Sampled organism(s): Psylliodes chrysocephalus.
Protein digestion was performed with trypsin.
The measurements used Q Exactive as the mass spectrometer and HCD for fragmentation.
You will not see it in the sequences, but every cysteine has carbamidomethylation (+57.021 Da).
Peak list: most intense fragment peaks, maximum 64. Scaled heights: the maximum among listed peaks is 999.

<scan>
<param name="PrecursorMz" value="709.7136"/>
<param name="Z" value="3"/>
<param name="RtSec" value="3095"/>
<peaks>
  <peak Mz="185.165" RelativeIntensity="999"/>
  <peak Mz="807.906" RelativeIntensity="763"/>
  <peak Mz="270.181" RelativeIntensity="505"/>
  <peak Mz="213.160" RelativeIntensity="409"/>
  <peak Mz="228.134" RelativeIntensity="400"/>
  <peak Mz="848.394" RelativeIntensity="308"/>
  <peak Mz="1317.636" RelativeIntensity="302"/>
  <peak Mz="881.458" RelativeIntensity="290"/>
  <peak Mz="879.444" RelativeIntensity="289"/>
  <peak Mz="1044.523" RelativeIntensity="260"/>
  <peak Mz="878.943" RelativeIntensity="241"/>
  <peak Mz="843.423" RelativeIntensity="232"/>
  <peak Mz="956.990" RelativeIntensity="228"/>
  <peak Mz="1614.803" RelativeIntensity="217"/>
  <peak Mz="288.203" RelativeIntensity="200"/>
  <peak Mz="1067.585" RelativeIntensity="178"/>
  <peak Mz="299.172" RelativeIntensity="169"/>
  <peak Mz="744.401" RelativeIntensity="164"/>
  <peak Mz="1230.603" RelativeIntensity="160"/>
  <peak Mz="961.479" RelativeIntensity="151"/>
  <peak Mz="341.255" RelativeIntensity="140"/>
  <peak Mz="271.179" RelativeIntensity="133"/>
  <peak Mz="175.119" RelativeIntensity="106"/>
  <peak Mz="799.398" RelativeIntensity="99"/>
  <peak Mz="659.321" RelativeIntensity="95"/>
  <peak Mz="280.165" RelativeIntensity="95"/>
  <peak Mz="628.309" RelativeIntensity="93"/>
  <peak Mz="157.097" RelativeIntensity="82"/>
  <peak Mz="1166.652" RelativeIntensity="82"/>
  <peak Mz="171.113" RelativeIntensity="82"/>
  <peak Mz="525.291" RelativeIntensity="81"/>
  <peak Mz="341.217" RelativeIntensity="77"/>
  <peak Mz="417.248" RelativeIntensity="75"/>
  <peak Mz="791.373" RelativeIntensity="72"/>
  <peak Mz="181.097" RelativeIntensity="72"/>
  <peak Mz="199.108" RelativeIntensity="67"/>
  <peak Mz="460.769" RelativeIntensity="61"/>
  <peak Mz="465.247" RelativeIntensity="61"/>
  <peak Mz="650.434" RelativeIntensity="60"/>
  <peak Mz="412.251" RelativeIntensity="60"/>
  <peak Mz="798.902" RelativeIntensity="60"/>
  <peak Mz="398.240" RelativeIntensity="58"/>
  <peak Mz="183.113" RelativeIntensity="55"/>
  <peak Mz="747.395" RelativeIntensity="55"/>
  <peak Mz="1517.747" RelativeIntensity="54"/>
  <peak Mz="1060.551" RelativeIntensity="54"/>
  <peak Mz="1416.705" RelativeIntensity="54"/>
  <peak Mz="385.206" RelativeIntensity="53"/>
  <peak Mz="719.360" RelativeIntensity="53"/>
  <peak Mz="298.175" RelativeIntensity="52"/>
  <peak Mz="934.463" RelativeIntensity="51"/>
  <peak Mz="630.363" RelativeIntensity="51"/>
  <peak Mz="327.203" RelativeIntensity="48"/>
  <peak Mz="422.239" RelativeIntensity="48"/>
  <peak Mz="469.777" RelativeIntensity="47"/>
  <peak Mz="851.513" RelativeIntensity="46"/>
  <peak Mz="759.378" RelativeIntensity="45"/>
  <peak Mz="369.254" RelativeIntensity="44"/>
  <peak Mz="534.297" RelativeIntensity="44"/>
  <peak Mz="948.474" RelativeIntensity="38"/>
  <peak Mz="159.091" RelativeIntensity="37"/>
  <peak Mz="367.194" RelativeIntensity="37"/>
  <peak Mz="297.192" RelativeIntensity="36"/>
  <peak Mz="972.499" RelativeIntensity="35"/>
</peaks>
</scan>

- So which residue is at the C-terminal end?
  The residue is lysine (K).

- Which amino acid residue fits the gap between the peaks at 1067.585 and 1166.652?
  It works out to 99.067, which fits valine (V) (residue mass 99.068).

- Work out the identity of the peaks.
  {"y4": 465.247, "y5 +Y": 628.309, "y6 +Y": 791.373, "y7 +G": 848.394, "y8 +L": 961.479, "y9 +V": 1060.551, "b6": 650.434, "b8 +SN": 851.513, "b9(2+) +S": 469.777, "b10 +E": 1067.585, "b10(2+)": 534.297, "b11 +V": 1166.652, "b3-18(2+)": 175.119, "b9-18(2+)": 460.769, "b10-18(2+)": 525.291}

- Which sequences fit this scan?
  1. LRPVALSNSEVLGYYGNFK (prob. 0.99)